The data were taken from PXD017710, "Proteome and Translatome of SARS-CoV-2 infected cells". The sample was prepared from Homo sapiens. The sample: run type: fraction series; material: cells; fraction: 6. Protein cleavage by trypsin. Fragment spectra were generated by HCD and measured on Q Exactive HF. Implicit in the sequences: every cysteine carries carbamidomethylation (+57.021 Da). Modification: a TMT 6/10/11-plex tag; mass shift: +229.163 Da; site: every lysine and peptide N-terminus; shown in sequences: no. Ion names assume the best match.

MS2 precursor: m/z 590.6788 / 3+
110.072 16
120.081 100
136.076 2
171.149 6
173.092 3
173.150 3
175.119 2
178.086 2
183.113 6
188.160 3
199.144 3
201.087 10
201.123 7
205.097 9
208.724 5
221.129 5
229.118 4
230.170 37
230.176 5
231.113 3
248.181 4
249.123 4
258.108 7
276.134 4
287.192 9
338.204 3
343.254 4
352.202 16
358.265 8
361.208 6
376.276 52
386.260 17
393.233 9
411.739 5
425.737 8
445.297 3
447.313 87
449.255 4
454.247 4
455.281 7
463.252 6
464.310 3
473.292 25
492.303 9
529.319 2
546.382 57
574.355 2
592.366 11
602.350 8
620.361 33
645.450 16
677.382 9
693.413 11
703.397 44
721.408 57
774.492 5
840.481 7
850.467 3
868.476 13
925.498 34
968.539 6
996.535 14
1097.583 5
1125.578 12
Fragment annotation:
m/z 120.08: F immonium
m/z 171.15: internal VV-CO
m/z 173.09: internal AE-CO
m/z 199.14: internal VV
m/z 201.09: internal AE
m/z 201.12: internal EV-CO
m/z 205.10: internal FG
m/z 221.13: internal FT-CO
m/z 229.12: internal EV
m/z 230.17: intact tag
m/z 231.11: internal FT-H2O
m/z 249.12: internal FT
m/z 258.11: internal GAE
m/z 276.13: internal FGA
m/z 287.19: b1
m/z 358.27: a2
m/z 376.28: y1
m/z 386.26: b2
m/z 445.30: a3
m/z 447.31: y2
m/z 455.28: b3-H2O
m/z 473.29: b3
m/z 546.38: y3
m/z 592.37: a4
m/z 602.35: b4-H2O
m/z 620.36: b4
m/z 645.45: y4
m/z 693.41: a5
m/z 703.40: b5-H2O
m/z 721.41: b5
m/z 774.49: y5
m/z 840.48: a6
m/z 850.47: b6-H2O
m/z 868.48: b6
m/z 925.50: b7
m/z 968.54: a8
m/z 996.54: b8
m/z 1097.58: a9
m/z 1125.58: b9
Best hit: GVSFTFGAEVVAK 99%
Precursor mass error: +0.9 ppm; Intensity explained: 84%; Bond coverage: 12 of 12; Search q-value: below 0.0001; Precursor neutral mass: 1769.015 Da; Residues whose order the peaks leave open: none